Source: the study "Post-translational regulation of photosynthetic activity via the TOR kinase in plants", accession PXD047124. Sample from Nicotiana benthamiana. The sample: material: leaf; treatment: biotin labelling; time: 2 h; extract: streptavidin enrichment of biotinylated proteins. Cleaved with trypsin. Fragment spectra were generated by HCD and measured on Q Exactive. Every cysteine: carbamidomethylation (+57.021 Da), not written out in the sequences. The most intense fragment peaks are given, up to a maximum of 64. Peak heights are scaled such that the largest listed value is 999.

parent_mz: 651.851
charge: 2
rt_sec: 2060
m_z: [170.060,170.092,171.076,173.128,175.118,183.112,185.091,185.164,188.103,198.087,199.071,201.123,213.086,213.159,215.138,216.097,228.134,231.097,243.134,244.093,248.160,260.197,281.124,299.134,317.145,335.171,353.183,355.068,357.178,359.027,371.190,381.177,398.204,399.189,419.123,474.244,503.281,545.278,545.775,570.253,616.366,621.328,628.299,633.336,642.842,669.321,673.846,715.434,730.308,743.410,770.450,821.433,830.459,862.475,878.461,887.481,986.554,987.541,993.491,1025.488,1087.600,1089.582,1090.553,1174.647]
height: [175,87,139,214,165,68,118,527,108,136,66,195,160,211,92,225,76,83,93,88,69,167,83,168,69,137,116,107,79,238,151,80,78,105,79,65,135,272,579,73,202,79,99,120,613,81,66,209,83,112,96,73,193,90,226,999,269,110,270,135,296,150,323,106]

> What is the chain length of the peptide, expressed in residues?
A total of 12 residues.

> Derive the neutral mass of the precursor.
The calculation (m/z − 1.00728) × 2 returns 1301.687 Da.

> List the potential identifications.
* QSTVGDVLNEIK, confident, 99%

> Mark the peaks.
m/z 173.128: int. TV-CO
m/z 183.112: int. TV-H2O
m/z 185.164: int. VL-CO
m/z 188.103: a(2)
m/z 198.087: b(2)-H2O
m/z 199.071: b(2)-NH3
m/z 201.123: int. TV
m/z 213.159: int. VL
m/z 215.138: int. EI-CO
m/z 216.097: b(2)
m/z 228.134: int. LN
m/z 243.134: int. EI
m/z 244.093: int. NE
m/z 260.197: y(2)
m/z 299.134: b(3)-H2O
m/z 317.145: b(3)
m/z 357.178: int. LNE
m/z 371.190: int. VGDV
m/z 398.204: b(4)-H2O
m/z 399.189: b(4)-NH3
m/z 503.281: y(4)
m/z 570.253: b(6)-H2O
m/z 616.366: y(5)
m/z 642.842: precursor-H2O++
m/z 669.321: b(7)-H2O
m/z 715.434: y(6)
m/z 830.459: y(7)
m/z 887.481: y(8)
m/z 986.554: y(9)
m/z 1025.488: b(10)-H2O
m/z 1087.600: y(10)

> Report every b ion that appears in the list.
b2 and b3.